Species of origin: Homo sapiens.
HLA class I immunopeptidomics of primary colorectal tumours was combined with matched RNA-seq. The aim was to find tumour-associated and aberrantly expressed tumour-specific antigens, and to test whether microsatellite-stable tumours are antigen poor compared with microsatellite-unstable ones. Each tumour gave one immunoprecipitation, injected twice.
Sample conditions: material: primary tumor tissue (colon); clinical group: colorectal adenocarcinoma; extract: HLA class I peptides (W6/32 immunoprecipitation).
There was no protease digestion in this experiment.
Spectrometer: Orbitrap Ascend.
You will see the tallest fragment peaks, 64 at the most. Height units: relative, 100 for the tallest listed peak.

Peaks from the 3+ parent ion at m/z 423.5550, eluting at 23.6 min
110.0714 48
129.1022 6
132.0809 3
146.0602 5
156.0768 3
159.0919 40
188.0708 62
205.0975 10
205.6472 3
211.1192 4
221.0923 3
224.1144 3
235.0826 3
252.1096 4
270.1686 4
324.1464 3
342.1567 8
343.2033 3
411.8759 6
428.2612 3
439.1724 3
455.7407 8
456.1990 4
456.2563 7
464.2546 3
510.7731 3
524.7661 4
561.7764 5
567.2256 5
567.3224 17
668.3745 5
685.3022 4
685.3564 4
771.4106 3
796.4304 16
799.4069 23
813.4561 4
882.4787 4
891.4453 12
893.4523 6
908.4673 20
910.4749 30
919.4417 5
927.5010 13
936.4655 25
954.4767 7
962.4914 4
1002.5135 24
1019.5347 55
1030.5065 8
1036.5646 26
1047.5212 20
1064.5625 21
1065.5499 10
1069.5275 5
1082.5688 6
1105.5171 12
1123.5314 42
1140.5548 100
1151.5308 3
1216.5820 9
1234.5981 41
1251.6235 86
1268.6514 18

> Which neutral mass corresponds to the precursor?
Result 1267.643 Da; calc: (m/z − 1.00728) × 3.

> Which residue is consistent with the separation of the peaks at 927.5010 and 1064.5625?
The gap comes to 137.0615. The residue that fits is histidine (H), residue mass 137.0589.

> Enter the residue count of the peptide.
Length: 10 residues.

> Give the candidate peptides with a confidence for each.
KARVETQNHW
Est. probability: 99%

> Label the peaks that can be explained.
110.07 is imm(H), 159.09 is imm(W), 205.10 is y1, 224.11 is int(NH-28), 252.11 is int(NH), 324.15 is y2-18, 342.16 is y2, 343.20 is b6^2+, 439.17 is y3-17, 455.74 is b8-17^2+, 456.20 is y3, 456.26 is int(ARVE), 464.25 is b8^2+, 561.78 is y9-18^2+, 567.23 is y4-17, 567.32 is b5-17, 668.37 is b6-17, 685.30 is y5, 796.43 is b7-17, 813.46 is b7, 910.47 is b8-17, 927.50 is b8, 1036.56 is a9, 1064.56 is b9, 1069.53 is y8, 1123.53 is y9-17, 1140.55 is y9, 1268.65 is p